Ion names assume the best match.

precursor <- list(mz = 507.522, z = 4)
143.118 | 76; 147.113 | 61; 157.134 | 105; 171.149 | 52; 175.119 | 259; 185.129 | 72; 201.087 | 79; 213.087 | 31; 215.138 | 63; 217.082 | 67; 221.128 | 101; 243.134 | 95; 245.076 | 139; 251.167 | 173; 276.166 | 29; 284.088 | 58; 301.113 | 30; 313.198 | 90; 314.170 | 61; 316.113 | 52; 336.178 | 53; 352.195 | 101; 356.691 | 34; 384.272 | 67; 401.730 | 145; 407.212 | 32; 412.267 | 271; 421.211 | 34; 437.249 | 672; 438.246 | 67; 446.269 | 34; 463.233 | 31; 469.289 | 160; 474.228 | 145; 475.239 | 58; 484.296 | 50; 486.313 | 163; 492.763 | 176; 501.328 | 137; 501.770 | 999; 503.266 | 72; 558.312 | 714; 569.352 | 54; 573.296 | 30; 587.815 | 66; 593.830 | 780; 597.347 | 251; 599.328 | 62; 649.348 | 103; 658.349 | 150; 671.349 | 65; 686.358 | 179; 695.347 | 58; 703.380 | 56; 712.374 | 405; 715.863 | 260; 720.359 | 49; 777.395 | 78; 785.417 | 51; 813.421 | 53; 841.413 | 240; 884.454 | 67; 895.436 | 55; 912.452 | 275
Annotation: {"internal AL-CO": 157.134, "y1+": 175.119, "internal AL": 185.129, "internal EA": 201.087, "internal LE-CO": 215.138, "internal DE-CO": 217.082, "internal LE": 243.134, "internal DE": 245.076, "y4++": 251.167, "internal GQD": 301.113, "b3+": 313.198, "internal EAL": 314.170, "internal DEA": 316.113, "y6++": 352.195, "b7++": 356.691, "a4+": 384.272, "y7++": 401.730, "b4+": 412.267, "b8++": 421.211, "y8++": 437.249, "b5+": 469.289, "y4-NH3+": 484.296, "y9-H2O++": 492.763, "y4+": 501.328, "y9++": 501.770, "p-NH3++++": 503.266, "y10++": 558.312, "a6+": 569.352, "y11++": 593.830, "b6+": 597.347, "y5-NH3+": 599.328, "y12-H2O++": 649.348, "y12++": 658.349, "y6-NH3+": 686.358, "b7-NH3+": 695.347, "y6+": 703.380, "b7+": 712.374, "y13++": 715.863, "a8+": 813.421, "b8+": 841.413, "a9+": 884.454, "b9+": 912.452}
Best match: GRVVGQDEALEAVSDAVRR
Match confidence: very strong
Modifications: none
Chemical formula: C83H143N29O30
Calculated mass: 2026.0556 Da
Share of listed intensity explained: 85%
Bond coverage: 13 of 18
From protein: Chaperone protein ClpB (clpB, Q9A9T4)

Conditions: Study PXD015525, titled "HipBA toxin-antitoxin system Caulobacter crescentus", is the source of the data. The sample was sourced from Caulobacter vibrioides NA1000. Recorded for this sample: strain: NA1000; material: cells; genotype: wild type; time: exponential phase; medium: PYE; extract: SCX fraction, IMAC phosphopeptide enrichment. Proteins were proteolysed with trypsin. Fragment spectra were generated by HCD and measured on Q Exactive.